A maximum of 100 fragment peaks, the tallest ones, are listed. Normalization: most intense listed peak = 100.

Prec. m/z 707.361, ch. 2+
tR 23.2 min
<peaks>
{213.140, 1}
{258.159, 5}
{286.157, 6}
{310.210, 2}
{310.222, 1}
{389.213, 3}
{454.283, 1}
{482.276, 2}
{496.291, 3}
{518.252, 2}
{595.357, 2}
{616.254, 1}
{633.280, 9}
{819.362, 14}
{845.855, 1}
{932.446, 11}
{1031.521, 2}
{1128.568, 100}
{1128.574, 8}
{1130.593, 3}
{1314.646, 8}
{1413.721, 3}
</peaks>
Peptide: VWPVLWDEVDR 0.99
Cleavages seen: 8 of 10
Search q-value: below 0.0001
Source protein: D-arabinose dehydrogenase [NAD(P)+] heavy chain (ARA1, P38115)
Protein positions: 101-111
Species: Saccharomyces cerevisiae
Neutral mass: 1412.707 Da
Fragment annotation: a2 (258.159), b2 (286.157), internal PVL (310.210), y3 (389.213), a4 (454.283), b4 (482.276), internal WPVL (496.291), y4 (518.252), b5 (595.357), y5-NH3 (616.254), y5 (633.280), y6 (819.362), y7 (932.446), y8 (1031.521), y9 (1128.568), y10 (1314.646), precursor (1413.721)

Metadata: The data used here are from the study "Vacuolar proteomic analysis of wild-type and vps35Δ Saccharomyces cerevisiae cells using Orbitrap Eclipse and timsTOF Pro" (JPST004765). Origin (species): Saccharomyces cerevisiae. Recorded for this sample: strain: BY4741; material: isolated vacuoles; genotype: wild type; time: stationary phase. Protease for the digest: trypsin.